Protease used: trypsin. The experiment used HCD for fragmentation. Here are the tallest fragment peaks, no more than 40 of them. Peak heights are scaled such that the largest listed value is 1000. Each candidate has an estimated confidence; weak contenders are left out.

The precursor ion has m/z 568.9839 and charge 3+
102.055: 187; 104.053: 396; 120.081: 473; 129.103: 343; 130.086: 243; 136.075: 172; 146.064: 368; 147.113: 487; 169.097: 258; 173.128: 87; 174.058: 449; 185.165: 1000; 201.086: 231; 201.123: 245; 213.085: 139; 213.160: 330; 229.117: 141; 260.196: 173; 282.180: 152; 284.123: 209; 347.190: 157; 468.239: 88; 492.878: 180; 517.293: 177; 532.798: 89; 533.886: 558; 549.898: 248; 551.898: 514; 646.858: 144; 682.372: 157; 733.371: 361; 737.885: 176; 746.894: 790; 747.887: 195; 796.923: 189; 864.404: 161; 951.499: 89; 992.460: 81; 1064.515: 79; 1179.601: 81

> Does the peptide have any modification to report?
Negative.

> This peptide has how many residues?
A total of 14 residues.

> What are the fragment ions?
147.113 (y1+ +K), 260.196 (y2+ +L), 951.499 (y7+), 532.798 (y8++ +L), 1179.601 (y9+ +D), 646.858 (y10++ +L), 682.372 (y11++ +A), 746.894 (y12++ +E), 213.160 (b2+ +LV), 129.103 (y1-H2O+), 130.086 (y1-NH3+), 737.885 (y12-H2O++), 185.165 (a2+), 201.086 (int EA), 201.123 (int VE-CO), 229.117 (int VE), 102.055 (immonium E), 104.053 (immonium M), 120.081 (immonium F)

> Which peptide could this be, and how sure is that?
LVEALDLFERQMLK (0.99)

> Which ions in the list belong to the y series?
y1, y2, y7, y8, y9, y10, y11 and y12.

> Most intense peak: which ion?
mz=185.165; ion=a2+; description=the first 2 residues (LV), charge 1+, minus CO